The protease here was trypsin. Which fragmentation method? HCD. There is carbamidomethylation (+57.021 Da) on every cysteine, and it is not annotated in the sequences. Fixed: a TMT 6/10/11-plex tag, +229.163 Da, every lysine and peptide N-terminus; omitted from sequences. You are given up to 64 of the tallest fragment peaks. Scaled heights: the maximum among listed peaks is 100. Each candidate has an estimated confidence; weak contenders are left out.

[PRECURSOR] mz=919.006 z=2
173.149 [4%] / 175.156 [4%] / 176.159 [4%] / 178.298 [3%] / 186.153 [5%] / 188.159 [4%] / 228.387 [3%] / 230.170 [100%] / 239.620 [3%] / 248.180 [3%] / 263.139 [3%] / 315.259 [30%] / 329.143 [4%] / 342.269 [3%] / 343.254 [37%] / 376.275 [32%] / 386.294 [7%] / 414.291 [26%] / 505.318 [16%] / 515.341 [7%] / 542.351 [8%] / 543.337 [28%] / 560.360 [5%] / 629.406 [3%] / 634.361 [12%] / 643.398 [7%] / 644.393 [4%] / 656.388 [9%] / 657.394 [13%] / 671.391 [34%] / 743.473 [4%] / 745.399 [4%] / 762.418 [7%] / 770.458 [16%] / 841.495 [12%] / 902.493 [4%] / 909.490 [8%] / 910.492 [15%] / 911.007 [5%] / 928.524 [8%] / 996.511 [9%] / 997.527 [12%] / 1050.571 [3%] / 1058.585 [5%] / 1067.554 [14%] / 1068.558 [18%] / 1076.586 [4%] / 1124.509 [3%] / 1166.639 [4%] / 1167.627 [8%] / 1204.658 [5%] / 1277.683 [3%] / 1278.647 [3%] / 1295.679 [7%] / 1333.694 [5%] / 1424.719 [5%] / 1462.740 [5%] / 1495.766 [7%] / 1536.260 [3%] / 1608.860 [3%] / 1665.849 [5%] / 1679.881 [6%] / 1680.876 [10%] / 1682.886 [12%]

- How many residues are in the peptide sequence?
  Peptide length = 12 residues.

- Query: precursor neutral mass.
  Take the m/z, subtract 1.00728, multiply what remains by 2, and you get 1835.997 Da.

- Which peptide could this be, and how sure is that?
  IAEQVASFQEEK 99%

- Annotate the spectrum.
  230.170 tag ion, 315.259 a1, 329.143 AEQ internal, 343.254 b1, 376.275 y1, 386.294 a2, 414.291 b2, 505.318 y2, 515.341 a3, 543.337 b3, 634.361 y3, 643.398 a4, 671.391 b4, 745.399 y4-NH3, 762.418 y4, 770.458 b5, 841.495 b6, 909.490 y5, 910.492 precursor-NH3++, 928.524 b7, 996.511 y6, 1067.554 y7, 1068.558 y7 isotope

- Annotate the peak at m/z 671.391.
  m/z 671.391: b4, the first 4 residues (IAEQ), charge 1+.